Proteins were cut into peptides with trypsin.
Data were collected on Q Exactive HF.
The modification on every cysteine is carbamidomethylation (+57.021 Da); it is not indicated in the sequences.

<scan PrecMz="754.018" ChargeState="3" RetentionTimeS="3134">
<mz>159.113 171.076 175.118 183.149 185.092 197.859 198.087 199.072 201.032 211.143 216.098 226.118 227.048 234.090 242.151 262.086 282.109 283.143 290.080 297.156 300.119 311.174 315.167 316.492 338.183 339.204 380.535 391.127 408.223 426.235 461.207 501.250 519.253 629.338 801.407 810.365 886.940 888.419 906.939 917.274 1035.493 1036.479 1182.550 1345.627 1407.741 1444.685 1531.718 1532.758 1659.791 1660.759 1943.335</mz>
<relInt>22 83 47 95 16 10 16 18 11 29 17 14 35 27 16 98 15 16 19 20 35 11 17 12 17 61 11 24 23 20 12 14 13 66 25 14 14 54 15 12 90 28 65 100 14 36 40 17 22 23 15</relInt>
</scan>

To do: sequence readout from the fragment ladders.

The neutral mass calculated from the precursor m/z 754.018 and charge 3+ is 2259.032 Da.

From the C-terminus, the y series, with water plus one proton (19.018) as its origin:
y1 175.118: +156.100 = R
y2 338.183: +163.065 = Y
y3 501.250: +163.067 = Y
y4 629.338: +128.088 = K
y 888.419: +259.081 = a gap (could be C(+57.02) + V, or M + Q, in either order)
y 1035.493: +147.074 = F
y 1182.550: +147.057 = F
y 1345.627: +163.077 = Y
y 1444.685: +99.058 = V
y 1531.718: +87.033 = S
y 1659.791: +128.073 = Q
Last y ion to MH+: 600.25 = an unassigned stretch

b ions in order from the N-terminus, measured from a proton (1.007):
b2 262.086: +261.079 = a gap (could be C(+57.02) + T, or M(+15.99) + N, in either order)
b3 391.127: +129.041 = E

The complement of y 1659.791 lies 210.13 from b 391.127: a gap (could be L/I + P, in either order)

These singly charged ions give only part of the sequence: [261.079 Da]E[210.13 Da]QSVYFF[259.081 Da]KYYR.

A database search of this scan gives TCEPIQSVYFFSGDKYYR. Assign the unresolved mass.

- TC[Carbamidomethyl]: calculated 261.078, observed 261.079
- PI: calculated 210.137, observed 210.13
- SGD: calculated 259.080, observed 259.081
Whole peptide: calculated 2259.031 Da, measured 2259.032.

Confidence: 99%
Peak assignments: 1345.627 = y10; 262.086 = b2; 183.149 = int(PI-CO); 1035.493 = y8; 629.338 = y4; 1182.550 = y9; 339.204 = int(PIQ); 888.419 = y7; 175.118 = y1; 1531.718 = y12; 1444.685 = y11; 211.143 = int(PI); 234.090 = a2; 391.127 = b3; 1659.791 = y13; 426.235 = int(PIQS); 297.156 = int(QSV-H2O); 290.080 = int(CE); 216.098 = int(QS); 338.183 = y2; 315.167 = int(QSV); 198.087 = int(QS-H2O); 242.151 = int(IQ); 886.940 = y14^2+; 501.250 = y3